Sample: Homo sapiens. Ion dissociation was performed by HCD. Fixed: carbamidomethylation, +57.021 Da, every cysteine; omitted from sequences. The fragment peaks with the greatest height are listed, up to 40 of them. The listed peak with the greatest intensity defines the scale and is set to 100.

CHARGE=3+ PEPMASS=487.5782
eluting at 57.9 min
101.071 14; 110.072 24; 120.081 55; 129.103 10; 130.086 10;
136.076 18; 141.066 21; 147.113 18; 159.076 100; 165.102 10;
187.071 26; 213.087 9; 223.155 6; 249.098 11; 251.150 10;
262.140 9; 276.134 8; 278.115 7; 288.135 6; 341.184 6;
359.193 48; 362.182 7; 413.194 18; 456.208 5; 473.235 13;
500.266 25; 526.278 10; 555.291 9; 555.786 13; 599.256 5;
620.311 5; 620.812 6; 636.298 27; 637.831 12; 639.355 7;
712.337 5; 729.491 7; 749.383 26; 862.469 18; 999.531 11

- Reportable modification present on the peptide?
  No, there is none to report.

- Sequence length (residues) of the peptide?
  The peptide has 12 residues.

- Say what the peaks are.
    101.071 imm Q
  110.072 imm H
  120.081 imm F
  129.103 y1-H2O
  130.086 y1-NH3
  136.076 imm Y
  147.113 y1
  159.076 a2
  187.071 b2
  213.087 int(PD)
  223.155 int(HL-CO)
  251.150 int(HL)
  262.140 y2
  276.134 int(FQ)
  278.115 int(YN)
  341.184 y3-H2O
  359.193 y3
  413.194 int(FQH)
  456.208 y4-NH3
  473.235 y4
  500.266 y8^2+
  526.278 int(FQHL)
  555.291 y9-H2O^2+
  555.786 y9-NH3^2+
  599.256 b5
  636.298 y5
  637.831 y10^2+
  712.337 b6
  749.383 y6
  862.469 y7
  999.531 y8

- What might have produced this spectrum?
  {"DAFQHLIYNPDK": "very high"}

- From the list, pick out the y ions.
  y1, y2, y3, y4, y5, y6, y7, y8 and y10.

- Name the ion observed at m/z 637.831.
  m/z 637.831 is y10^2+: the last 10 residues (FQHLIYNPDK), charge 2+.

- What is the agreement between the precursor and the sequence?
  The m/z calculates to 487.5771, so the error is +2.2 ppm.